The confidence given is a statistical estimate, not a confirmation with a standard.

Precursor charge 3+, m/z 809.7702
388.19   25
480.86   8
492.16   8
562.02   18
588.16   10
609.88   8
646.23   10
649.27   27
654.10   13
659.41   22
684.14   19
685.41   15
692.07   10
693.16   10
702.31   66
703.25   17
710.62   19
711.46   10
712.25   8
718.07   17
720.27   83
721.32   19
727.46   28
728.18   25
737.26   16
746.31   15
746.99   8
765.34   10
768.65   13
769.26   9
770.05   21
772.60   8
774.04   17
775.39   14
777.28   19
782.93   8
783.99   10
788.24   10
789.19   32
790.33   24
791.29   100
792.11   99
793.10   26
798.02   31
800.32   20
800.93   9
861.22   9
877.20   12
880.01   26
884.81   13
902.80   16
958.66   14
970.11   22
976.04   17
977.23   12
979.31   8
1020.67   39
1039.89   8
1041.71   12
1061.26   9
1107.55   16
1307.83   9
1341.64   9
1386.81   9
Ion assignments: y4 388.19, y7 659.41, y14(2+) 693.16, b20(2+) 970.11, b21(2+) 1020.67
Leading candidate: LGASTVEAQEGVAIEIAEAVTGALK
Confidence: 85%
Could also be: -
Elemental formula: C105H179N27O38; Precursor mass error: -0.7 ppm; Backbone bonds with an ion: 4 of 24; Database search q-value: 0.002; Measured neutral mass: 2426.289 Da; Termini: one end was not made by the enzyme; Stretches of unproven order: L1-G11, V12-E18, A19-V20, G22-K25

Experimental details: Peptides were produced with trypsin as the protease. The experiment used CID for fragmentation. MS2 resolution: low (0.5 m/z tolerance).